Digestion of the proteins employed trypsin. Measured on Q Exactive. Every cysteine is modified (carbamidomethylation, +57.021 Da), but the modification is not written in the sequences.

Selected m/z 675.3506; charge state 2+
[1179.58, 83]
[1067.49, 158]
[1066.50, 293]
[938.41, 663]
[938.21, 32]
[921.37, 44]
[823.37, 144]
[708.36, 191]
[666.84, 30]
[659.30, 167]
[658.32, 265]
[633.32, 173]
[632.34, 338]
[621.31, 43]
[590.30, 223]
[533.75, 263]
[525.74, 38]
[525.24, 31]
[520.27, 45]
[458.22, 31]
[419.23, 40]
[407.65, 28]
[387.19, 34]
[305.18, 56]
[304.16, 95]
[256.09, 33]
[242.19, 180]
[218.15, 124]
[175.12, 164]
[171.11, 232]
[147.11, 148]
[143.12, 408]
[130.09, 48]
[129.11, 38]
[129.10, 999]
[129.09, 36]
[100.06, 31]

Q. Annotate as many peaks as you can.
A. 147.11 [y1], 218.15 [y2], 305.18 [y3], 419.23 [y4], 520.27 [y5], 621.31 [y6], 708.36 [y7], 823.37 [y8], 938.41 [y9], 1066.50 [y10], 533.75 [y10 2+], 1179.58 [y11], 590.30 [y11 2+], 171.11 [b2], 129.10 [y1-H2O], 130.09 [y1-NH3], 921.37 [y9-NH3], 525.24 [y10-NH3 2+], 143.12 [a2], 666.84 [p-NH3 2+], 242.19 [internal LK], 525.74 [y10-NH3 2+ 13C]

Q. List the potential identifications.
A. GILKDDSTTNSAK
Probability correct: 0.99

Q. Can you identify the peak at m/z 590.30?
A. The identity of the m/z 590.30 peak is y11 2+: the last 11 residues (LKDDSTTNSAK), charge 2+.

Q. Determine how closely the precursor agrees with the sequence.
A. theoretical_mz=675.3490; error=+2.4 ppm.